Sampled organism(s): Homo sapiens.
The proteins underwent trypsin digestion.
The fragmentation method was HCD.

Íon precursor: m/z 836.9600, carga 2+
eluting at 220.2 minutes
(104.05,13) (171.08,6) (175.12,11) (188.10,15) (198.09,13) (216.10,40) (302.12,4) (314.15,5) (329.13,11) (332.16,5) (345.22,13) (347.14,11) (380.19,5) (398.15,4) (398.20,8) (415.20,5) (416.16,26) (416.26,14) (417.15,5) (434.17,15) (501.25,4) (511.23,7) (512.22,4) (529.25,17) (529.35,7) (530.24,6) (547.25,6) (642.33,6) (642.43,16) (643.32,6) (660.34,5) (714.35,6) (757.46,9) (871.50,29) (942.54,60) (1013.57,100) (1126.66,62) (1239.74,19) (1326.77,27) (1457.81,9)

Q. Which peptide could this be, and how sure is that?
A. NTMSLLAANN[Deamidated]LLAGLR
Chance of being right: 98%
Could also be: none in contention

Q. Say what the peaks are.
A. 175.12 y1, 345.22 y3, 416.26 y4, 529.35 y5, 642.43 y6, 757.46 y7, 871.50 y8, 942.54 y9, 1013.57 y10, 1126.66 y11, 1239.74 y12, 1326.77 y13, 1457.81 y14, 216.10 b2, 347.14 b3, 434.17 b4, 547.25 b5, 660.34 b6, 198.09 b2-H2O, 329.13 b3-H2O, 416.16 b4-H2O, 529.25 b5-H2O, 642.33 b6-H2O, 714.35 b7-NH3, 188.10 a2, 314.15 int MSL-H2O, 332.16 int MSL, 104.05 imm. M

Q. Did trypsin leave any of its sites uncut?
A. No missed cleavages.

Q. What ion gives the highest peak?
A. The annotation at m/z 1013.57 is y10, which stands for the last 10 residues (AANNLLAGLR), charge 1+.